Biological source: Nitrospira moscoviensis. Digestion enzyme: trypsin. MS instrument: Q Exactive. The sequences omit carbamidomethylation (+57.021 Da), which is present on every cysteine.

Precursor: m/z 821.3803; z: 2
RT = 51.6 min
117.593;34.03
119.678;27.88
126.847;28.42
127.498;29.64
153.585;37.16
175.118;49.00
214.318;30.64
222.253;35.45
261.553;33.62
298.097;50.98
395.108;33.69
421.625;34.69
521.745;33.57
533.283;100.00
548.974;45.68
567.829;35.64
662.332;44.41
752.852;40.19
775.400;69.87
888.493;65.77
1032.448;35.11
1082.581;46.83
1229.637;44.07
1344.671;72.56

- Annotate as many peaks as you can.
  [(175.118, "y1"), (533.283, "y4"), (662.332, "y5"), (775.400, "y6"), (888.493, "y7"), (1082.581, "y9"), (1229.637, "y10"), (1344.671, "y11"), (752.852, "y12 2+"), (298.097, "b2"), (395.108, "b3-H2O")]

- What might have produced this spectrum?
  HCDFGHIIEPNFR (99%)

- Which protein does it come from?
  Uncharacterized protein (NITMOv2_1370, A0A0K2GB31), residues 136 to 148.

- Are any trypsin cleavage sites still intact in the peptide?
  No site was missed.